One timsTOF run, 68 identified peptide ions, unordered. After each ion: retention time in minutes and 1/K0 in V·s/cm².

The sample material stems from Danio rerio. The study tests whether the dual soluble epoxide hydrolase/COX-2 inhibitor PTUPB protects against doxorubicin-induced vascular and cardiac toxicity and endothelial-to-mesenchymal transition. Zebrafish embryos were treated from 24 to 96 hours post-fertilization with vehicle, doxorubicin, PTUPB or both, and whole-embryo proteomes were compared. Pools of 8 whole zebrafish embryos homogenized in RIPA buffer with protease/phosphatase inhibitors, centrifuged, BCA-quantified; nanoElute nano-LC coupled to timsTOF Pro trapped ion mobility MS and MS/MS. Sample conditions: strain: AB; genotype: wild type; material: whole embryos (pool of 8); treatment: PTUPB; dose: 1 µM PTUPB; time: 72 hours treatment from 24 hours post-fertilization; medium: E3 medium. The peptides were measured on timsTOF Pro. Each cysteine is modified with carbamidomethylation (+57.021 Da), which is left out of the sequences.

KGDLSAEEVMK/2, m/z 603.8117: 26.1 min, 1/K0 0.910
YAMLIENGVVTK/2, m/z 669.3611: 59.6 min, 1/K0 0.931
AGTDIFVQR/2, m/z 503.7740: 31.3 min, 1/K0 0.793
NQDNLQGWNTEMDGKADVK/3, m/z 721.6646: 60.0 min, 1/K0 0.889
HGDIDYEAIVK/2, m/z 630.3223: 64.4 min, 1/K0 0.944
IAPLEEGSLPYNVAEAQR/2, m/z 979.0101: 58.3 min, 1/K0 1.123
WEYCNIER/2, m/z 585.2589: 51.9 min, 1/K0 0.846
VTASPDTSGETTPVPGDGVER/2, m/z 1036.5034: 40.3 min, 1/K0 1.099
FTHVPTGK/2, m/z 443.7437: 20.5 min, 1/K0 0.766
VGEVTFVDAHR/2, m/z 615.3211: 29.7 min, 1/K0 0.927
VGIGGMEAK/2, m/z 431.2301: 26.5 min, 1/K0 0.760
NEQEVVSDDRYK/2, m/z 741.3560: 21.9 min, 1/K0 0.991
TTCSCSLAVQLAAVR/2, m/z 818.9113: 58.7 min, 1/K0 1.026
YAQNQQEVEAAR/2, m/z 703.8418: 20.6 min, 1/K0 0.913
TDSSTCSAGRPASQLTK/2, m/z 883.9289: 21.0 min, 1/K0 1.030
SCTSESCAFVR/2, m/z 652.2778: 25.4 min, 1/K0 0.886
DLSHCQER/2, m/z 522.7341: 15.3 min, 1/K0 0.849
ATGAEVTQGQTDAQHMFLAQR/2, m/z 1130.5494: 62.9 min, 1/K0 1.233
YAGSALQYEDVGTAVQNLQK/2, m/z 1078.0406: 56.1 min, 1/K0 1.167
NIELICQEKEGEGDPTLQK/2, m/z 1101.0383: 62.7 min, 1/K0 1.188
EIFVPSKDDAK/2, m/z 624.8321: 27.1 min, 1/K0 0.919
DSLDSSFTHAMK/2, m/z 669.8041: 61.2 min, 1/K0 0.951
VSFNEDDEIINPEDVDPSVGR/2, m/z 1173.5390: 57.7 min, 1/K0 1.201
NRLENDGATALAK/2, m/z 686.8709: 23.9 min, 1/K0 0.950
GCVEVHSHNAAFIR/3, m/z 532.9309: 25.8 min, 1/K0 0.806
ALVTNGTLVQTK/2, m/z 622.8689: 51.9 min, 1/K0 0.909
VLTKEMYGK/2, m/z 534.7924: 22.7 min, 1/K0 0.861
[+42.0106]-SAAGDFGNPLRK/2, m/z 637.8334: 53.8 min, 1/K0 0.940
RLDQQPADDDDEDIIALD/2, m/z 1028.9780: 56.7 min, 1/K0 1.130
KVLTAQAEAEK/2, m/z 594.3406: 19.8 min, 1/K0 0.915
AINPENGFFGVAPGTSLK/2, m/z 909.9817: 66.6 min, 1/K0 1.104
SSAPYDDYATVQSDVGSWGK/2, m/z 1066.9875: 54.7 min, 1/K0 1.153
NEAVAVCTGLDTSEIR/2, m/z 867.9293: 52.1 min, 1/K0 1.040
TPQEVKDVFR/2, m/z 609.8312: 29.3 min, 1/K0 0.917
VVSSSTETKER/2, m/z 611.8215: 15.4 min, 1/K0 0.921
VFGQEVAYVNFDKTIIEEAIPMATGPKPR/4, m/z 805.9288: 68.4 min, 1/K0 1.015
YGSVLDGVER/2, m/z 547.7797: 53.6 min, 1/K0 0.816
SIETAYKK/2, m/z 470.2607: 19.3 min, 1/K0 0.790
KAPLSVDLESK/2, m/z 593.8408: 30.1 min, 1/K0 0.873
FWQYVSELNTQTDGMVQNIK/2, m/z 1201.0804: 66.5 min, 1/K0 1.256
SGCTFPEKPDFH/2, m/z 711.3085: 60.0 min, 1/K0 0.945
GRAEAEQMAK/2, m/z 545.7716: 16.3 min, 1/K0 0.857
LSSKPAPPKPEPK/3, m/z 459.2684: 19.8 min, 1/K0 0.846
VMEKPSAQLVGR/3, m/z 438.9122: 26.8 min, 1/K0 0.770
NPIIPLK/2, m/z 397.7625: 35.8 min, 1/K0 0.778
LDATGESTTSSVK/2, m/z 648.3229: 21.5 min, 1/K0 0.904
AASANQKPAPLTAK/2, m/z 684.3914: 20.5 min, 1/K0 0.962
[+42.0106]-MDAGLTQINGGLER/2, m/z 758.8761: 48.2 min, 1/K0 1.028
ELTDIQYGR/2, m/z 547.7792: 29.5 min, 1/K0 0.831
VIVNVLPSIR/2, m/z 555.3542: 67.4 min, 1/K0 0.858
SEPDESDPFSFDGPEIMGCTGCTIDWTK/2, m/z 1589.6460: 66.4 min, 1/K0 1.337
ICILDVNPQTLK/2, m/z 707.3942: 66.5 min, 1/K0 0.985
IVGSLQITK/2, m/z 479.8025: 31.9 min, 1/K0 0.778
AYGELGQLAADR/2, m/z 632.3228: 55.4 min, 1/K0 0.900
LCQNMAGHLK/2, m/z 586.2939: 23.1 min, 1/K0 0.911
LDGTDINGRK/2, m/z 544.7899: 19.9 min, 1/K0 0.843
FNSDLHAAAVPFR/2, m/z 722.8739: 67.9 min, 1/K0 0.972
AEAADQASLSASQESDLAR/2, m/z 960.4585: 40.5 min, 1/K0 1.082
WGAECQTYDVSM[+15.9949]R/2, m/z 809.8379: 46.1 min, 1/K0 0.979
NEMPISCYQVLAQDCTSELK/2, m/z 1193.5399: 58.6 min, 1/K0 1.229
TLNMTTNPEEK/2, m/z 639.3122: 25.8 min, 1/K0 0.920
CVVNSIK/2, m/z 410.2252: 23.5 min, 1/K0 0.742
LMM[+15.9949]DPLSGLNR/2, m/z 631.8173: 59.8 min, 1/K0 0.902
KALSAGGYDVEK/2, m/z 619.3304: 23.8 min, 1/K0 0.910
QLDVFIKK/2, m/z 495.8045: 32.1 min, 1/K0 0.817
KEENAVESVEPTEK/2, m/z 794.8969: 23.3 min, 1/K0 0.974
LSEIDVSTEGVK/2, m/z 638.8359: 48.6 min, 1/K0 0.894
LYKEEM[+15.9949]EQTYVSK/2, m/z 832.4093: 23.5 min, 1/K0 1.039